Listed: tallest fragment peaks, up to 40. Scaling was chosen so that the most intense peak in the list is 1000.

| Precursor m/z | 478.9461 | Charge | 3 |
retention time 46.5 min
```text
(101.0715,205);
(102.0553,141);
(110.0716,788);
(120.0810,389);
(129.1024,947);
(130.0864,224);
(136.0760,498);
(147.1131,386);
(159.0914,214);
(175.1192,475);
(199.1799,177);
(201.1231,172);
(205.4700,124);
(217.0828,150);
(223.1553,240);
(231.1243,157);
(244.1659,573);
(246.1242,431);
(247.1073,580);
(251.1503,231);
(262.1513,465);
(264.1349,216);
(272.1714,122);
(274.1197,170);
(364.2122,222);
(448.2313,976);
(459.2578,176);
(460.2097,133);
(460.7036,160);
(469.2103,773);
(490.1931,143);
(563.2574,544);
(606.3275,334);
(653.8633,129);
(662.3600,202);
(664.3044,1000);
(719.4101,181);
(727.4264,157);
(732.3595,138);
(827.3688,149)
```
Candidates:
#1 KHIISHLFSQPK [99%]
PTMs: none
Elemental formula: C67H107N19O16
Error: +1.5 ppm
Intensity explained: 32%
Bond coverage: 6 of 11
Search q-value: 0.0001
Source protein: Nuclear pore complex protein Nup160 (NUP160, Q12769)
Location: 833-844
Species: Homo sapiens
Observed mass: 1433.816 Da
Peak labels:
y1+ 147.1131
y2+ 244.1659
y4+ 459.2578
y5+ 606.3275
y6+ 719.4101
y11++ 653.8633
y1-H2O+ 129.1024
y1-NH3+ 130.0864
immonium Q 101.0715
immonium H 110.0716
immonium F 120.0810

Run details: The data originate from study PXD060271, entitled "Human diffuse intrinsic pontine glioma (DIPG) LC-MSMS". Source organism: Homo sapiens. Sample details: material: cells; extract: anti-Flag immunoprecipitation. Enzyme used for proteolysis: trypsin. Peptides were fragmented with HCD and the spectra were recorded on Q Exactive HF.